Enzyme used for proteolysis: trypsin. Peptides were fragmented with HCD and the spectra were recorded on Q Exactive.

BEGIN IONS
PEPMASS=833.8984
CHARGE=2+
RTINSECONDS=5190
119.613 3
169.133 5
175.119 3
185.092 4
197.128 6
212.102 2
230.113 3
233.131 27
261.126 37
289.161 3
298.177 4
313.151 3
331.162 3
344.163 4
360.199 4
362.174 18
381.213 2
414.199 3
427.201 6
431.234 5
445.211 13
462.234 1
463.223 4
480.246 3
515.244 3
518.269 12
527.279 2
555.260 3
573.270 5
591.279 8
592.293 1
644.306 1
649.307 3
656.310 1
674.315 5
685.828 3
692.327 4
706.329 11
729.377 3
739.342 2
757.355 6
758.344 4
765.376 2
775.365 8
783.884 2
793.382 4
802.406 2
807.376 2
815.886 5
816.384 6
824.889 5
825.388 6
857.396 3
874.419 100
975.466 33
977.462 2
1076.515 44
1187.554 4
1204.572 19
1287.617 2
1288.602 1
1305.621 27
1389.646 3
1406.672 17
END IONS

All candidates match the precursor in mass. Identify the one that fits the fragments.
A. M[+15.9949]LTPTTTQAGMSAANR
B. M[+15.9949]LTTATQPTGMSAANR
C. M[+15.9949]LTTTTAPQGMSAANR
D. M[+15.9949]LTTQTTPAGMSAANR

M[+15.9949]LTTQTTPAGMSAANR, candidate D.

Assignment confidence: 0.99
Ions assigned: [(175.119, "y1"), (197.128, "b2-CH4SO"), (212.102, "int TQ-H2O"), (230.113, "int TQ"), (233.131, "a2"), (261.126, "b2"), (289.161, "y2"), (298.177, "b3-CH4SO"), (313.151, "int TTQ-H2O"), (331.162, "int TTQ"), (344.163, "b3-H2O"), (360.199, "y3"), (362.174, "b3"), (431.234, "y4"), (445.211, "b4-H2O"), (463.223, "b4"), (518.269, "y5"), (527.279, "b5-CH4SO"), (573.270, "b5-H2O"), (591.279, "b5"), (644.306, "y13-H2O 2+"), (649.307, "y6"), (674.315, "b6-H2O"), (692.327, "b6"), (706.329, "y7"), (729.377, "b7-CH4SO"), (765.376, "a7"), (775.365, "b7-H2O"), (793.382, "b7"), (824.889, "prec-H2O 2+"), (825.388, "prec-NH3 2+"), (857.396, "y9-NH3"), (874.419, "y9"), (975.466, "y10"), (1076.515, "y11"), (1187.554, "y12-NH3"), (1204.572, "y12"), (1287.617, "y13-H2O"), (1288.602, "y13-NH3"), (1305.621, "y13"), (1389.646, "y14-NH3"), (1406.672, "y14")]